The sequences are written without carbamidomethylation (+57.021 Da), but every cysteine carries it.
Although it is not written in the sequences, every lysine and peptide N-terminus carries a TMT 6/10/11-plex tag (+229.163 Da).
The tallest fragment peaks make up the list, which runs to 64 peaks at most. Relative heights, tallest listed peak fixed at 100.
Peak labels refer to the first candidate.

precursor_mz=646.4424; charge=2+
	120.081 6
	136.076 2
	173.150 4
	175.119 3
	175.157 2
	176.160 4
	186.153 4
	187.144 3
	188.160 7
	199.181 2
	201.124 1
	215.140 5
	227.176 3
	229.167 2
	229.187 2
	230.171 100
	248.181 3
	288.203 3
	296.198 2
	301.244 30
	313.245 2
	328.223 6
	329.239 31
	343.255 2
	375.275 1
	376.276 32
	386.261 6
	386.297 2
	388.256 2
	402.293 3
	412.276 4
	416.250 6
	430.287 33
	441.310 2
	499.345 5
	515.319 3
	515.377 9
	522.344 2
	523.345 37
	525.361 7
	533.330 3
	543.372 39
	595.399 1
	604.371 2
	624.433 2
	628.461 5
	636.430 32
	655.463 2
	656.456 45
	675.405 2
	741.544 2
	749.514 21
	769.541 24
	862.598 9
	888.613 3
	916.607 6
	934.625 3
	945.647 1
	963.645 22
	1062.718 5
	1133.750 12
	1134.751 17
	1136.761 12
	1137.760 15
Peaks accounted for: y1 (376.276), y2 (523.345), y3 (636.430), y4 (749.514), y5 (862.598), y6 (963.645), b1 (329.239), b2 (430.287), b3 (543.372), b4 (656.456), b5 (769.541), b6 (916.607), b2-H2O (412.276), b3-H2O (525.361), a1 (301.244), a2 (402.293), a3 (515.377), a4 (628.461), a5 (741.544), a6 (888.613), internal-TL-CO (187.144), internal-LL-CO (199.181), internal-TL (215.140), internal-LL (227.176), internal-TLL (328.223), internal-TLLL (441.310), immonium F (120.081), tag ion (230.171)
Matches:
#1 VTLLLFK: 0.50
#2 VTLIIFK: 0.50
Leucine and isoleucine cannot be told apart here.
Neutral mass: 1290.870 Da

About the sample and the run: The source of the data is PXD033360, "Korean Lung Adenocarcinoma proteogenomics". Sample organism: Homo sapiens. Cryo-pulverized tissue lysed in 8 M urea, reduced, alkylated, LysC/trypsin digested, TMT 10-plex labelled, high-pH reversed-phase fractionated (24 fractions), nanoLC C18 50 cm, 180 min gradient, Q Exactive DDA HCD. Experimental condition: material: lung tissue; clinical group: never-smoker lung adenocarcinoma without EGFR or ALK alteration; extract: tryptic peptides, high-pH reversed-phase fraction, global proteome; fraction: 18. Proteolysis was carried out with trypsin. Fragmentation by HCD; spectra measured on Q Exactive.